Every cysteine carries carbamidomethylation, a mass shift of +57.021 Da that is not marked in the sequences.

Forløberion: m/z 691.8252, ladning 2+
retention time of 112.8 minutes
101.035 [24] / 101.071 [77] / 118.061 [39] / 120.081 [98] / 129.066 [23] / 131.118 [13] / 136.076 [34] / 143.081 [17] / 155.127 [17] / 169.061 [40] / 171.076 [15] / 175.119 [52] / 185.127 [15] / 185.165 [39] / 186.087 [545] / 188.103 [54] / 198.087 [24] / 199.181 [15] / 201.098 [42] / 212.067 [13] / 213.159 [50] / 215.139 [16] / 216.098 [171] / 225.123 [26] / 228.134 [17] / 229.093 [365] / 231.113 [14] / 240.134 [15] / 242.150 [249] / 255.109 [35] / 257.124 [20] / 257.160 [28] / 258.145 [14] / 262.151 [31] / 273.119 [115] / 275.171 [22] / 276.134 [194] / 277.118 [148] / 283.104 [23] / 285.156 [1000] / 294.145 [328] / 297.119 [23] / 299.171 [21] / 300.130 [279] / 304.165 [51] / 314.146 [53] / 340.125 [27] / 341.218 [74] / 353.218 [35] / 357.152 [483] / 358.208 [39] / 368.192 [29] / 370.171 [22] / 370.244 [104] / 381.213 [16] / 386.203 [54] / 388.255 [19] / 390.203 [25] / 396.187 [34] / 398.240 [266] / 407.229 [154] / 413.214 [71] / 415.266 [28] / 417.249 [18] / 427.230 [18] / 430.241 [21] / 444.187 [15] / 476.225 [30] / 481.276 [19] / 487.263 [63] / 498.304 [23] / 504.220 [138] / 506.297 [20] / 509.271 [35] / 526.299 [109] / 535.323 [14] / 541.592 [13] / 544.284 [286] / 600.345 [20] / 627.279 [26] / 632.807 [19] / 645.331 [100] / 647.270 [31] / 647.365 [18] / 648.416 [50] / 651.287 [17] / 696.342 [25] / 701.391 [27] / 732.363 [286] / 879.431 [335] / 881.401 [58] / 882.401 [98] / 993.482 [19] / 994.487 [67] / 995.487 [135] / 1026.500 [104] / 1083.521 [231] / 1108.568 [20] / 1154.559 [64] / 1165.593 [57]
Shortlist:
1. [+43.0058]-GQAGFFSTPGGASR [0.98]
Modifications: carbamylation on the N-terminus
Molecular formula: C59H87N19O20
Cleavages seen: 10 of 13
Protein match: Exocyst complex component 8 (EXOC8, Q8IYI6)
Position in protein: 135-148
Neutral mass: 1381.636 Da
Peak annotations:
175.119: y1
262.151: y2
544.284: y6
645.331: y7
732.363: y8
879.431: y9
1026.500: y10
1083.521: y11
1154.559: y12
101.035: b1
229.093: b2
300.130: b3
357.152: b4
504.220: b5
651.287: b6
632.807: y13-H2O++
212.067: b2-NH3
283.104: b3-NH3
340.125: b4-NH3
201.098: a2
476.225: a5
186.087: int. GGA
198.087: int. GAS-H2O
216.098: int. GAS
257.124: int. QAG
273.119: int. GGAS
276.134: int. AGF
370.171: int. PGGAS
101.071: Imm-Q
120.081: Imm-F

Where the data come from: The sample comes from Homo sapiens. The study asks how loss of mitochondrial DNA affects the whole cell by comparing rho0 cells with their parental osteosarcoma line 143B.TK-. Proteome, phosphoproteome and ubiquitinome were quantified by SILAC with label-swap replicates, so each run holds a mix of both cell lines. Targeted metabolomics by MRM was done alongside. Conditions of this sample: material: cells; strain: 143B.TK- and its rho0 derivative (mixed); method: SILAC labelling, Q Exactive; silac mix: rho0 cells versus parental 143B.TK- cells. The protease here was trypsin. The data were collected using HCD fragmentation.